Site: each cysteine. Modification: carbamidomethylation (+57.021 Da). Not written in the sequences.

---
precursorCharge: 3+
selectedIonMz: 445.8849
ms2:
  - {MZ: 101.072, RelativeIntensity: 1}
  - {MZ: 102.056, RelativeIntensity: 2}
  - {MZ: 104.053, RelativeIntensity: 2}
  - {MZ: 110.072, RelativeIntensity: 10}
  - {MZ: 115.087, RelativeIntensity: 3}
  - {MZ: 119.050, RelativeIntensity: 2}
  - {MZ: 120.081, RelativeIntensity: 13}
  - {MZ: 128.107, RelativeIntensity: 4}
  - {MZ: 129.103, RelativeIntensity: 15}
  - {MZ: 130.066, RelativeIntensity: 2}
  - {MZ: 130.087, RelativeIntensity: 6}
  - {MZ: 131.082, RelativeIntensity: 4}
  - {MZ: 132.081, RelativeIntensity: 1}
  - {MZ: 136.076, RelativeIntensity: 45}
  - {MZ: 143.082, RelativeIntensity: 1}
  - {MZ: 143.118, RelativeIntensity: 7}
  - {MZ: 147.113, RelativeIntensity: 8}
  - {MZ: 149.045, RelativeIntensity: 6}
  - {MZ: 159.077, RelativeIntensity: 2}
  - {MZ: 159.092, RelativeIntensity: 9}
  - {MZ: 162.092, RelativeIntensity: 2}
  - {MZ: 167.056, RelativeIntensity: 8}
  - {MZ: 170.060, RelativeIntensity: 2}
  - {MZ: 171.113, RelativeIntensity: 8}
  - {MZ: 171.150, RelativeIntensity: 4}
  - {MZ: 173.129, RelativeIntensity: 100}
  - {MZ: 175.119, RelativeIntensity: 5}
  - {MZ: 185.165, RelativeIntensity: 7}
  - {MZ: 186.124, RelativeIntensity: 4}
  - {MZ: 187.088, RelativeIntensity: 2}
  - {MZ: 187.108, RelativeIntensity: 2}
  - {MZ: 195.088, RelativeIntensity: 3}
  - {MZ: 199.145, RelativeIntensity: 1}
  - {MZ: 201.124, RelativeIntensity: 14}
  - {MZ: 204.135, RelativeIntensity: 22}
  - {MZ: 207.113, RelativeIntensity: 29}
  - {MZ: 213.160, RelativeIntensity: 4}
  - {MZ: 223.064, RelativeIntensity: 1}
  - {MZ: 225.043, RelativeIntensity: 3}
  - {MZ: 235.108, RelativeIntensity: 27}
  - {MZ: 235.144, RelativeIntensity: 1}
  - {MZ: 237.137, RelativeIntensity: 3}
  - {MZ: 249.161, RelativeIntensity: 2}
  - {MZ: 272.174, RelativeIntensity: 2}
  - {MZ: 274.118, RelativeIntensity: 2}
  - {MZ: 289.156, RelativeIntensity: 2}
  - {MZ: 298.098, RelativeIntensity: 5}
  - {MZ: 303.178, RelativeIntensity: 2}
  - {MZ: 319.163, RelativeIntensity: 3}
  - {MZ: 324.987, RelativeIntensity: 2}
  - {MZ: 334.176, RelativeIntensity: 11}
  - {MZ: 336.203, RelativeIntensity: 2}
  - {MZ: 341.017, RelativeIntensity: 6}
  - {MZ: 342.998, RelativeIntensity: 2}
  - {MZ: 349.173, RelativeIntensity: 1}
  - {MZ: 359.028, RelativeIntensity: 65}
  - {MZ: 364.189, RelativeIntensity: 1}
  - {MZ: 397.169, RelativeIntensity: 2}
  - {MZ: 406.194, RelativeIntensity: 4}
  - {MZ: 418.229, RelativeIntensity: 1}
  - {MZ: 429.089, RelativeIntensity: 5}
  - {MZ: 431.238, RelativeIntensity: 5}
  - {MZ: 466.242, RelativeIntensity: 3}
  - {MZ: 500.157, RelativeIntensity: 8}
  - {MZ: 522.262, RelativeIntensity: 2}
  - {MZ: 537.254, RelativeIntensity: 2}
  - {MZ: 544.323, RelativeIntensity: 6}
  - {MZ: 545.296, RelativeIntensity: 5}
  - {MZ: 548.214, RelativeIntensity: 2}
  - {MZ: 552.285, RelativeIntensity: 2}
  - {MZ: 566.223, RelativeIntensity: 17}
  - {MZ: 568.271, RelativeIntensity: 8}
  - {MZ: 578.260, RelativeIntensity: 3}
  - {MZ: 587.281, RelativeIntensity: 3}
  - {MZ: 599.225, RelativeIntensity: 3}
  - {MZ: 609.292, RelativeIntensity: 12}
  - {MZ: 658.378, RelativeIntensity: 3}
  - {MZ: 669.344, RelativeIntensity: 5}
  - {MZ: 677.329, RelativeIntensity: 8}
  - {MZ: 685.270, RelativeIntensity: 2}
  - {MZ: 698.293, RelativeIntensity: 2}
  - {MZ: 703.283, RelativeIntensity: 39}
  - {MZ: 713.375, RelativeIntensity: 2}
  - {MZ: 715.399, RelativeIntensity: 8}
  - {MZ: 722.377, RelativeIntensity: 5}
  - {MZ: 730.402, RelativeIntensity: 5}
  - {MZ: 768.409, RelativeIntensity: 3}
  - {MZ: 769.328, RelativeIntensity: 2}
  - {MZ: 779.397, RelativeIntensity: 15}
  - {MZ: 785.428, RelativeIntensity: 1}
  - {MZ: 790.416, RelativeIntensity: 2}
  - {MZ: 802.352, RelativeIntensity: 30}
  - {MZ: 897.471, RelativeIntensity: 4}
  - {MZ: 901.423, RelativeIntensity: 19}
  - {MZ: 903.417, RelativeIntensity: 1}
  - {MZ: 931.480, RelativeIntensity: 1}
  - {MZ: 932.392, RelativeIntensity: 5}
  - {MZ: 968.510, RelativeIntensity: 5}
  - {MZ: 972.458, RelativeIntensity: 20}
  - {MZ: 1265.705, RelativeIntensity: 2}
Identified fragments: y1 +K 147.11; y2 +G 204.14; y3 +D 319.16; y4 +S 406.19; y5 +C 566.22; y6 +H 703.28; y7 +V 802.35; y8 +V 901.42; y9 +A 972.46; y10 2+ +Y 568.27; b2 +SL 201.12; b3 +Y 364.19; y1-H2O 129.10; y1-NH3 130.09; y2-H2O 186.12; y2-NH3 187.11; y4-NH3 2+ 195.09; y5-H2O 548.21; y6-H2O 685.27; a2 173.13; internal-AV-CO 143.12; internal-AV 171.11; internal-VV-CO 171.15; internal-VV 199.15; internal-YA-CO 207.11; internal-YA 235.11; internal-VH 237.14; internal-HC 298.10; internal-YAV 334.18; internal-VVH 336.20; internal-VHC 397.17; internal-HCSD 500.16; immonium H 110.07; immonium Y 136.08
Peptide: SLYAVVHCSDGK - 99%
PTMs: only the fixed ones
Elemental formula: C57H90N16O19S
Mass error: +3.0 ppm
Intensity explained: 61%
Backbone bonds with an ion: 10 of 11
Protein match: Uncharacterized protein (Tb07.30D13.320, Q57TY3)
Location: 20-31
Protein's organism: Trypanosoma brucei
Measured neutral mass: 1334.633 Da

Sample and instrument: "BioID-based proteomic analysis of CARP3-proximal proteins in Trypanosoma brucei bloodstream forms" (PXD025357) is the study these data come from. Derived from Trypanosoma brucei. Experimental condition: material: cells; time: bloodstream form. Peptides were generated by digestion with trypsin. The instrument used was Q Exactive. The peak lists were processed by MaxQuant, which moves fragments of known charge to their 1+ m/z.